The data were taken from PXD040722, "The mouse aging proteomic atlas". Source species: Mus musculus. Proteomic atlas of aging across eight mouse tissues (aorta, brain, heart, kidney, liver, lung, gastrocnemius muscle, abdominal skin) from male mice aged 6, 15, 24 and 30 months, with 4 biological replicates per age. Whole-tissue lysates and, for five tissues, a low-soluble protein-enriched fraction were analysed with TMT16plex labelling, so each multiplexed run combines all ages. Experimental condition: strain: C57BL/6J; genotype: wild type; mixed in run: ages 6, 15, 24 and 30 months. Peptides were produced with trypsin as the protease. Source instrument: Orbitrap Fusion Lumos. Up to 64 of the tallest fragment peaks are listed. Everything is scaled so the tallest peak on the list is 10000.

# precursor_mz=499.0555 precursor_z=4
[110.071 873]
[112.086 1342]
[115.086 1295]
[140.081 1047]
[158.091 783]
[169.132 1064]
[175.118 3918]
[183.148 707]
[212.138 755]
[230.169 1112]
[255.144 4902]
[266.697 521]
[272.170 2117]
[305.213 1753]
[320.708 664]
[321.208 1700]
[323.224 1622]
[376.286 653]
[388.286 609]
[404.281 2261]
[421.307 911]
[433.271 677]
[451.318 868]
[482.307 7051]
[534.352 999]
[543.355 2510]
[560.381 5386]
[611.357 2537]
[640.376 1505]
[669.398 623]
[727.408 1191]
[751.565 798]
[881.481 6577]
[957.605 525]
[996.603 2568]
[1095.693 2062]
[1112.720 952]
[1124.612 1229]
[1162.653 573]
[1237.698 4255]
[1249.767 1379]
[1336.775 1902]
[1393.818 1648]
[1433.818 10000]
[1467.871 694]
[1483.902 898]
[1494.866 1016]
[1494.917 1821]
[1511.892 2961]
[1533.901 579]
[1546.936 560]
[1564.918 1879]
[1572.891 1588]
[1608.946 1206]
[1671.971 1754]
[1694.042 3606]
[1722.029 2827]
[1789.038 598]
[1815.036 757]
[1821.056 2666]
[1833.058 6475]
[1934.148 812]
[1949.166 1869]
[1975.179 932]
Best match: [+304.2071]-VRPVLSRPGSGTPLPR
Reliability: 99%
Other possibilities: nothing close
Monoisotopic mass: 1992.1917 Da; Precursor mass error: +0.6 ppm; Organism: Mus musculus; Observed mass: 1992.193 Da; Order not shown by the fragments: S6-R7, P8-G9, G11-T12
Peak annotations: [(112.09, "immonium R-NH3"), (158.09, "y(1)-NH3"), (175.12, "y(1)"), (255.14, "y(2)-NH3"), (272.17, "y(2)"), (305.21, "whole tag"), (320.71, "b(3)-NH3^2"), (376.29, "a(1)"), (404.28, "b(1)"), (482.31, "y(4)"), (543.36, "b(2)-NH3"), (560.38, "b(2)"), (640.38, "y(6)"), (727.41, "y(7)"), (881.48, "y(9)"), (1095.69, "b(7)-NH3"), (1112.72, "b(7)"), (1124.61, "y(11)"), (1237.70, "y(12)"), (1249.77, "b(9)-NH3"), (1336.78, "y(13)"), (1393.82, "b(11)-NH3"), (1433.82, "y(14)"), (1483.90, "a(12)"), (1494.87, "b(12)-NH3"), (1511.89, "b(12)"), (1572.89, "y(15)-NH3"), (1608.95, "b(13)"), (1694.04, "a(14)"), (1722.03, "b(14)")]